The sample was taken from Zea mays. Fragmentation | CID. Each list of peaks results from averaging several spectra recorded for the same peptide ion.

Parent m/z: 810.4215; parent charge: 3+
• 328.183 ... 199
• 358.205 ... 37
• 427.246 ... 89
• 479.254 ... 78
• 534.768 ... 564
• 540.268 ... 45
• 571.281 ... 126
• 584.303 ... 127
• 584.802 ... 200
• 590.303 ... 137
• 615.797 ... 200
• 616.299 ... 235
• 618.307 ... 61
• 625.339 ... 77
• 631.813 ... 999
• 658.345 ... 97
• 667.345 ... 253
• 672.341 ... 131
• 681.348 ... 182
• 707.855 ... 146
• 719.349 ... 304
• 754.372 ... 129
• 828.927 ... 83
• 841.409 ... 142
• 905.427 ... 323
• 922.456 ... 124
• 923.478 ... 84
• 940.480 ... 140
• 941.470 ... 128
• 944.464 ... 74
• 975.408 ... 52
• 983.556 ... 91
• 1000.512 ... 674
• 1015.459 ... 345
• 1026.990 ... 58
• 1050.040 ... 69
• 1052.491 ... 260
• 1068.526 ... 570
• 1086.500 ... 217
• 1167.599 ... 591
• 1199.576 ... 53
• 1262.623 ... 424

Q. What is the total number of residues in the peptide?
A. It contains 20 residues.

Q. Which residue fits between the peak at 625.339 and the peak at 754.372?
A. Delta = 129.033; match: glutamate (E) (residue mass 129.043).

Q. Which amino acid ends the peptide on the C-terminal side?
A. The residue is lysine (K).

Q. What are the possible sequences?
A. FIQHVESVQVPLFWEDIQSK, probability 99%

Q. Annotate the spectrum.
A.
* 358.205 = internal PLF
* 534.768 = b9++
* 584.303 = b10++
* 590.303 = y5
* 625.339 = b5
* 631.813 = y10++
* 672.341 = y11-H2O++
* 681.348 = y11++
* 719.349 = y6
* 754.372 = b6
* 841.409 = b7
* 905.427 = y7
* 922.456 = b8-H2O
* 940.480 = b8
* 941.470 = b8 M+1
* 1052.491 = y8
* 1068.526 = b9
* 1167.599 = b10
* 1262.623 = y10

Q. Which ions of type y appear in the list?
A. y5, y6, y7, y8, y10 and y11.

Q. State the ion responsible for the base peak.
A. The annotation at m/z 631.813 is y10++, which stands for the last 10 residues (PLFWEDIQSK), charge 2+.

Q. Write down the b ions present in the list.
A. b5, b6, b7, b8, b9 and b10.

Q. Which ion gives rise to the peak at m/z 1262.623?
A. The peak at m/z 1262.623 belongs to y10, i.e. the last 10 residues (PLFWEDIQSK), charge 1+.